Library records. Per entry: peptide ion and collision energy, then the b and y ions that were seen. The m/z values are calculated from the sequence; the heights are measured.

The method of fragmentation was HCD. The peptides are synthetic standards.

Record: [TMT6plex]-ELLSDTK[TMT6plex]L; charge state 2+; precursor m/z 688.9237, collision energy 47
359.213	999	b1
472.297	450	b2
489.360	90	y2
585.381	150	b3
590.407	160	y3
672.413	40	b4
705.434	30	y4
787.440	160	b5
792.466	60	y5
888.488	20	b6
905.551	40	y6
1018.635	20	y7

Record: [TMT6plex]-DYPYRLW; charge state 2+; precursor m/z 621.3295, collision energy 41
205.097	130	y1
318.181	50	y2
345.197	609	b1
462.742	200	b5²⁺
474.282	50	y3
508.260	969	b2
605.313	150	b3
637.346	30	y4
734.398	200	y5
768.377	250	b4
897.462	999	y6